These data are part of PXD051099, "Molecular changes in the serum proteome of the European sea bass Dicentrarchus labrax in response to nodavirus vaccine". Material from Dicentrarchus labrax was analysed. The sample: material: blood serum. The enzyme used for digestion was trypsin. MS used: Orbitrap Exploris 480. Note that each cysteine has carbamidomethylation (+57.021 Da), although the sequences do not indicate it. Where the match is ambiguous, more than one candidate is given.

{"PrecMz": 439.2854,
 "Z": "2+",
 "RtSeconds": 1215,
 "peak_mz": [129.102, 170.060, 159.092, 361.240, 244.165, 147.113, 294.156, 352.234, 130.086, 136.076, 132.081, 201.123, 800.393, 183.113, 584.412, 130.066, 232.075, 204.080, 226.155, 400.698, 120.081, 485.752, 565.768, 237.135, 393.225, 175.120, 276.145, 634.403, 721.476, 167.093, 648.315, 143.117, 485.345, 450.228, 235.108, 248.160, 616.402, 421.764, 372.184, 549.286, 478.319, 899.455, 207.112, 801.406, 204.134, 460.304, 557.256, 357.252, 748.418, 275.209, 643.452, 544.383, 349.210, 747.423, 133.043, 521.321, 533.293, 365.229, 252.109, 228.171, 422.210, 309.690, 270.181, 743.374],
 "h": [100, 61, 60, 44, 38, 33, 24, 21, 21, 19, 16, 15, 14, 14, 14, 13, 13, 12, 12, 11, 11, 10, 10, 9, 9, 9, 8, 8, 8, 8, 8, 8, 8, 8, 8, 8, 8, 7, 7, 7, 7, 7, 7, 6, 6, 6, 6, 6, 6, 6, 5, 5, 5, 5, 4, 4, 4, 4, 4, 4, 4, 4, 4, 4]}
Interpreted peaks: 147.113 is y1 +K, 244.165 is y2 +P, 357.252 is y3 +L, 485.345 is y4 +K, 584.412 is y5 +V, 721.476 is y6 +H, 361.240 is y6 2+, 294.156 is b3 +GVH, 393.225 is b4 +V, 521.321 is b5 +K, 634.403 is b6 +L, 130.086 is y1-NH3, 226.155 is y2-H2O, 276.145 is b3-H2O, 129.102 is a2, 365.229 is a4
Ranked matches:
* GVHVKLPK (99%)
Formula: C41H72N12O9; Bonds covered: 6 of 7; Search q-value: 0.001; Residues whose order the peaks leave open: G1-V2